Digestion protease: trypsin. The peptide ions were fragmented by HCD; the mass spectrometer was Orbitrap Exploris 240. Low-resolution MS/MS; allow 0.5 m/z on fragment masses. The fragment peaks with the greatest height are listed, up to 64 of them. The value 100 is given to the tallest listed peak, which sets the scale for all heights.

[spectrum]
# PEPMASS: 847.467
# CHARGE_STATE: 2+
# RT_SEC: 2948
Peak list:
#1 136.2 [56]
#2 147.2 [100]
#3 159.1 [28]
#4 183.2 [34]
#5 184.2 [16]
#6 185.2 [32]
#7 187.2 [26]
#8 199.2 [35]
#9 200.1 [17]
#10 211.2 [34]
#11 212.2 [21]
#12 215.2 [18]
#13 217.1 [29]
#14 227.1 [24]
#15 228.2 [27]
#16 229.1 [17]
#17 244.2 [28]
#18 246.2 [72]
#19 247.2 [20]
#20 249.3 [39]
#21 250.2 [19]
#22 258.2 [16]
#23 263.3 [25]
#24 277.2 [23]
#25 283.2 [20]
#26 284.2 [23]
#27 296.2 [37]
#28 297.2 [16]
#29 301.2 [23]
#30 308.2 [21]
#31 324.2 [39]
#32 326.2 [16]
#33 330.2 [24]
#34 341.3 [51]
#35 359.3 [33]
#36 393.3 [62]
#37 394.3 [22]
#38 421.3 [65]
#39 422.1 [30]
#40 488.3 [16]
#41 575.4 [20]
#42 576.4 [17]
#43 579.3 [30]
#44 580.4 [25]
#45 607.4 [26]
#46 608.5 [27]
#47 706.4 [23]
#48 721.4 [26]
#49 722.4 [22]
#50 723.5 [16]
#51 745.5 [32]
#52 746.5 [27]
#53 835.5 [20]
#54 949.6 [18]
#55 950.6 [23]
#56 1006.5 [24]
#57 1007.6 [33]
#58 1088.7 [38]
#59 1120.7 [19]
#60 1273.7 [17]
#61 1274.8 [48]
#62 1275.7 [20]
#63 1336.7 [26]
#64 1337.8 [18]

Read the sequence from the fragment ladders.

Precursor record: m/z 847.467 | charge 2+ | neutral mass 1692.919 Da.

The y series goes from the C-terminus, and its starting value is water plus a proton (19.018):
y1 147.2: +128.2 = K/Q
y2 246.2: +99.0 = V
y3 359.3: +113.1 = L/I
y4 488.3: +129.0 = E
y5 575.4: +87.1 = S
y7 745.5: +170.1 = possibly A + V, or G + L/I
y(n) 1273.7: +528.2 = an open gap
MH+ - last y ion: 420.2 = an open gap

Starting from a proton (1.007), the b series reads from the N-terminus:
b(n) 284.2: +283.2 = possibly P + W
b(n) 421.3: +137.1 = H
b(n) 607.4: +186.1 = W
b(n) 721.4: +114.0 = N
b(n) 949.6: +228.2 = possibly D + L/I, or E + V, or M + P, or N + N
b(n) 1006.5: +56.9 = G

Joining the ladders at b 1006.5 and y 575.4: 113.0 = L/I

Combined: <gap 283.2>HWN<gap 228.2>GLSELV(K/Q). These steps give only the mass of each gap. Mass does not tell L from I, so L stands for either.

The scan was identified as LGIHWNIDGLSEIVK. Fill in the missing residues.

283.2 Da is LGI, whose residues add up to 283.190.
228.2 Da is ID, whose residues add up to 228.111.
Peptide mass: 1692.920 Da (calculated).

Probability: 99%
Labelled peaks: 147.2 (y1); 159.1 (Imm-W); 228.2 (y2-H2O); 246.2 (y2); 284.2 (b3); 341.3 (y3-H2O); 359.3 (y3); 393.3 (a4); 421.3 (b4); 488.3 (y4); 575.4 (y5); 579.3 (a5); 607.4 (b5); 721.4 (b6); 745.5 (y7); 949.6 (b8); 1006.5 (b9); 1273.7 (y11)